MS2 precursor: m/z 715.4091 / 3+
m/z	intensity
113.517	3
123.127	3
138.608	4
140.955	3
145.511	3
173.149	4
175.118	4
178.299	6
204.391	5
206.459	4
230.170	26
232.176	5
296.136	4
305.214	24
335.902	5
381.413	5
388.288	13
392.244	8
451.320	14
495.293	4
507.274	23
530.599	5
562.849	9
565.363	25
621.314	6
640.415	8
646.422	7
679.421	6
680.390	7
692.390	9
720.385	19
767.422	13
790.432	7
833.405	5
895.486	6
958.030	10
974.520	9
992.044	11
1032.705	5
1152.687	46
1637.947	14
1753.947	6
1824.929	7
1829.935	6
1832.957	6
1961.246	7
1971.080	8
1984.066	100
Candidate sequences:
#1 (tmtpro)-SDGGVK(tmtpro)PQSN(deam)NK(tmtpro), 99%
Modifications: a TMTpro tag on the N-terminus, a TMTpro tag on K6, deamidation on N10 and a TMTpro tag on K12
Molecular formula: C73[13C]21H157N19[15N]6O30
Precursor mass error: -0.0 ppm
Intensity explained: 44%
Bonds covered: 10 of 11
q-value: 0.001
Protein match: Calcium/calmodulin-dependent protein kinase II gamma (Camk2g, A0A286YCW8)
Residues whose order the peaks leave open: none
Interpreted peaks:
mz,ion
451.320,y1 +K(tmtpro)
565.363,y2 +N
680.390,y3 +N(deam)
767.422,y4 +S
895.486,y5 +Q
1637.947,y10
392.244,b1 +(tmtpro)-S
507.274,b2 +D
621.314,b4 +GG
720.385,b5 +V
1152.687,b6 +K(tmtpro)
790.432,b10++
974.520,y6-H2O
692.390,a5
646.422,internal GGVK(tmtpro)
305.214,tag ion

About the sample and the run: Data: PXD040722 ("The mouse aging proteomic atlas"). The sample was sourced from Mus musculus. Conditions of this sample: strain: C57BL/6J; genotype: wild type; mixed in run: ages 6, 15, 24 and 30 months. Digestion protease: trypsin. Run on Orbitrap Fusion Lumos.